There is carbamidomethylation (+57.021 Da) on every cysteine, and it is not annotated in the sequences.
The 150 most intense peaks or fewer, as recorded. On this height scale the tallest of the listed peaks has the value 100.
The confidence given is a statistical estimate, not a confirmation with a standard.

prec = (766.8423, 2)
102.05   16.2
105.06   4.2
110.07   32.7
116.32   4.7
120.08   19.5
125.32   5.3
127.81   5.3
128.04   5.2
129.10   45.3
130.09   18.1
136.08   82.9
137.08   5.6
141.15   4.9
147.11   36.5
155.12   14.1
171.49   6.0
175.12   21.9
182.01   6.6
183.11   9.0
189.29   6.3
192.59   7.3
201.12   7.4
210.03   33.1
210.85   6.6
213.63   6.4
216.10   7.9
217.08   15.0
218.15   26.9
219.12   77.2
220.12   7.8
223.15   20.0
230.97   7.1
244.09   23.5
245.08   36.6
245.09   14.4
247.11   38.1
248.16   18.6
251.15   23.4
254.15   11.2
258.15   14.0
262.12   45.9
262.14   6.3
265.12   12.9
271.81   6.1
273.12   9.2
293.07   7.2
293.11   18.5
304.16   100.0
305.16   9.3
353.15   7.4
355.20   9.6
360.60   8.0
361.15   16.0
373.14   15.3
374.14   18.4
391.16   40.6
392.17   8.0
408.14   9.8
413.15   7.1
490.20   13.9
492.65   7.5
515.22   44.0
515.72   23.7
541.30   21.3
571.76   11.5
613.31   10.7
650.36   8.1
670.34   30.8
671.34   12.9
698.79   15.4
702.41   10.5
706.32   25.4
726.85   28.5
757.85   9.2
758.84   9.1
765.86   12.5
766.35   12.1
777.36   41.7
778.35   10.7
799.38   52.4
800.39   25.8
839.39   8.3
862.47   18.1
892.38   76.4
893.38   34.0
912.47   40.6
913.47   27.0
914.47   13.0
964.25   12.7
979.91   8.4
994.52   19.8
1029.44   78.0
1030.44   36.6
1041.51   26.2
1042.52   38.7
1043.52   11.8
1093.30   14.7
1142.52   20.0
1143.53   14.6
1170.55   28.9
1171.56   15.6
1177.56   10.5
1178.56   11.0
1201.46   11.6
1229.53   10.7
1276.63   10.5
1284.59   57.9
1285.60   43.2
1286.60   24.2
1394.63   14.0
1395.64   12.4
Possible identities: {"FNELHDATWDER": "firm, 99%"}
PTMs: none
Chemical formula: C67H93N19O23
Precursor error: +0.6 ppm
Backbone bonds with an ion: 8 of 11
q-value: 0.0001
Neutral mass: 1531.670 Da
Residues the ladder does not order: F1-N2, T8-D10
Fragment assignments: 102.05 (immonium E) | 110.07 (immonium H) | 120.08 (immonium F) | 175.12 (y1) | 245.09 (b2-NH3) | 262.12 (b2) | 304.16 (y2) | 305.16 (y2 iso1) | 374.14 (b3-NH3) | 391.16 (b3) | 392.17 (b3 iso1) | 515.22 (y8^2+) | 515.72 (y8^2+ iso1) | 571.76 (y9^2+) | 706.32 (y5) | 777.36 (y6) | 892.38 (y7) | 893.38 (y7 iso1) | 1029.44 (y8) | 1030.44 (y8 iso1) | 1142.52 (y9) | 1143.53 (y9 iso1) | 1229.53 (b10)

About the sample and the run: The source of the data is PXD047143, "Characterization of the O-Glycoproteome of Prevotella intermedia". organism=Prevotella intermedia ATCC 25611 = DSM 20706. Recorded for this sample: strain: ATCC 25611. Proteins were digested with trypsin. Analysis was carried out on Orbitrap Fusion Lumos.